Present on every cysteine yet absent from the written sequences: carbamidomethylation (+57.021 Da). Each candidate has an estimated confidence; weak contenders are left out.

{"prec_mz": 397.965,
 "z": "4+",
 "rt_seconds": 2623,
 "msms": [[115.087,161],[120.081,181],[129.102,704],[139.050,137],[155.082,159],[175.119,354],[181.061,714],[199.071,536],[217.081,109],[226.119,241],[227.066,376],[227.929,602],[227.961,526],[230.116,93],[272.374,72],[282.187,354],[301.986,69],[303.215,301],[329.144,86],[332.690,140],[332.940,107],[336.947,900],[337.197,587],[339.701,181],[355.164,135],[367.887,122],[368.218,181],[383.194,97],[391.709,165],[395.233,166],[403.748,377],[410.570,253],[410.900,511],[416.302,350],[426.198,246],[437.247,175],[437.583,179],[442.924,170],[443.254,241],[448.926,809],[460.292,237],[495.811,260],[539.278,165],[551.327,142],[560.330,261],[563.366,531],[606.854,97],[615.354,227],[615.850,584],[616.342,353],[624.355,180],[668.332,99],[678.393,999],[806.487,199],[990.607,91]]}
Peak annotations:
- 175.12: y1 +R
- 303.22: y2 +K
- 416.30: y3 +L
- 563.37: y4 +F
- 282.19: y4++
- 678.39: y5 +D
- 339.70: y5++
- 806.49: y6 +K
- 403.75: y6++
- 460.29: y7++ +L
- 990.61: y8 +A
- 495.81: y8++
- 560.33: y9++ +E
- 624.36: y10++ +Q
- 448.93: y11+++ +P
- 336.95: y11++++
- 395.23: y6-NH3++
- 551.33: y9-H2O++
- 615.35: y10-H2O++
- 615.85: y10-NH3++
- 227.07: b2-H2O
- 217.08: a2
- 226.12: internal PQ
- 329.14: internal QEA
- 355.16: internal PQE
- 426.20: internal PQEA
- 120.08: imm(F)
- 337.20: y11++++ M+1
Best hit: EDPQEALKDFLKR
How sure: almost certain, 99%
Formula: C70H113N19O23 | Theoretical neutral mass: 1587.8257 Da | Share of listed intensity explained: 58% | Bonds covered: 11 of 12 | Order not fixed by the main ion series: E1-D2

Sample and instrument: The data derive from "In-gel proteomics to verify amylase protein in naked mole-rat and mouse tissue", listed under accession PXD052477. Organisms in this study: Mus musculus and Heterocephalus glaber. The study asks how naked mole-rat hearts handle glycogen under anoxia and whether amylase protein is present in naked mole-rat and mouse organs. Heart, liver and brain homogenates from both species were separated by SDS-PAGE, and bands in the expected amylase size ranges were excised and analysed by proteomics to verify amylase. Conditions of this sample: extract: in-gel tryptic digest. Cleaved with trypsin. The measurements used Orbitrap Exploris 480 as the mass spectrometer and HCD for fragmentation.